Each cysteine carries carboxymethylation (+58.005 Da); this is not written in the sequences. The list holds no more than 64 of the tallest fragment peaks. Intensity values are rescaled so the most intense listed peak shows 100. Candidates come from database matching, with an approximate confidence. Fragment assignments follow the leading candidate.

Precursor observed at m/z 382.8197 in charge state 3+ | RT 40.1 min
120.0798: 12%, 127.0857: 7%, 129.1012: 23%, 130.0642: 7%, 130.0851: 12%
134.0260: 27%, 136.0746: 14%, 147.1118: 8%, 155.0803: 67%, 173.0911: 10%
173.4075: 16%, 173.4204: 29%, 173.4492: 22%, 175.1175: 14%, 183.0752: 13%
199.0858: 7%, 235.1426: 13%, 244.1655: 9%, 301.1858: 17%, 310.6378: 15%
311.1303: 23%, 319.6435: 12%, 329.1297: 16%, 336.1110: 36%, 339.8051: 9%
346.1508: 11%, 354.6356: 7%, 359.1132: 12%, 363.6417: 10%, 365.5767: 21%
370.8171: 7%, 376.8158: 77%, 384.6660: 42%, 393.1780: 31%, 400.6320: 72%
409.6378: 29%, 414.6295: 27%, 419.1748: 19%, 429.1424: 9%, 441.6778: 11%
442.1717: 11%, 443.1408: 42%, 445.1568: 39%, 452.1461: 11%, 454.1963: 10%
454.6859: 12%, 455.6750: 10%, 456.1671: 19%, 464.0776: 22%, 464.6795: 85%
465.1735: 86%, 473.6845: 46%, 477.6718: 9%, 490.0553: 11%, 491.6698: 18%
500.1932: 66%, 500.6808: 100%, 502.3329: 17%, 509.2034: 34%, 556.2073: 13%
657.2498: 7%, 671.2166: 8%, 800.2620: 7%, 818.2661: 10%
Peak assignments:
m/z 147.1118: y1 +K
m/z 244.1655: y2 +P
m/z 301.1858: y3 +G
m/z 319.6435: y6²⁺ +AVE(+37.95)
m/z 393.1780: y7²⁺ +F
m/z 473.6845: y8²⁺ +C
m/z 509.2034: y9²⁺ +A
m/z 339.8051: y9³⁺
m/z 129.1012: y1-H2O
m/z 130.0851: y1-NH3
m/z 310.6378: y6-H2O²⁺
m/z 311.1303: y6-NH3²⁺
m/z 384.6660: y7-NH3²⁺
m/z 464.6795: y8-H2O²⁺
m/z 465.1735: y8-NH3²⁺
m/z 500.1932: y9-H2O²⁺
m/z 183.0752: b2-H2O
m/z 173.0911: a2
m/z 376.8158: precursor-H2O³⁺
m/z 120.0798: immonium F
Sequence: EACFAVEGPK and a calcium ion in place of two protons (+37.947 Da), position not fixed by the fragments (confidence 90%)
Protein match: Albumin (ALB, P02769)
Taxon: Bos taurus
Measured neutral mass: 1145.437 Da

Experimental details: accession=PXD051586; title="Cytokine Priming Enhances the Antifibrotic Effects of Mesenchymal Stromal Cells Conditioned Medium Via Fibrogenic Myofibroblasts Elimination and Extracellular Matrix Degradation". The sample was obtained from Homo sapiens. Sample conditions: strain: adipose-derived mesenchymal stromal cells; material: conditioned medium; treatment: none (resting); extract: proteins retained on 3 kDa filter. The proteins had been digested by trypsin. The measurements were made on Orbitrap Fusion.